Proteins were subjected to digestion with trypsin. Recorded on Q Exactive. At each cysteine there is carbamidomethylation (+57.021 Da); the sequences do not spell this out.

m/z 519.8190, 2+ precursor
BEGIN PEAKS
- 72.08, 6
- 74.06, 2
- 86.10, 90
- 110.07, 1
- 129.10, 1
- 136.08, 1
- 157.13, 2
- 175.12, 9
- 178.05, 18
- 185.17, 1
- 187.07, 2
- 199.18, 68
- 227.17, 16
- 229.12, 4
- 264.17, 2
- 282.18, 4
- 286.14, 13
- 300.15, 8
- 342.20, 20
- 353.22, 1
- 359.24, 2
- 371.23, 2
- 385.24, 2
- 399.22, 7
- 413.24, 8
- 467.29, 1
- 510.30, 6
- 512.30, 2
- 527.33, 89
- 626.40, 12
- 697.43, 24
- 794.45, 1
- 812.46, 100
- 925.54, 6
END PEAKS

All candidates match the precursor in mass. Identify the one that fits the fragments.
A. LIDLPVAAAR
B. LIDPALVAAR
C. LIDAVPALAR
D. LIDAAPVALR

Candidate C. In terms of matched b and y ions, the counts are 6 for A, 6 for B, 12 for C and 9 for D.

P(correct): 0.99
Peak labels: 72.08 = immonium V, 86.10 = immonium L/I, 175.12 = y1, 187.07 = internal-DA, 199.18 = a2, 227.17 = b2, 229.12 = internal-ID, 264.17 = y5++, 282.18 = internal-PAL, 286.14 = internal-DAV, 300.15 = internal-IDA, 342.20 = b3, 353.22 = internal-PALA, 359.24 = y3, 385.24 = a4, 399.22 = internal-IDAV, 413.24 = b4, 510.30 = y5-NH3, 512.30 = b5, 527.33 = y5, 626.40 = y6, 697.43 = y7, 794.45 = y8-H2O, 812.46 = y8, 925.54 = y9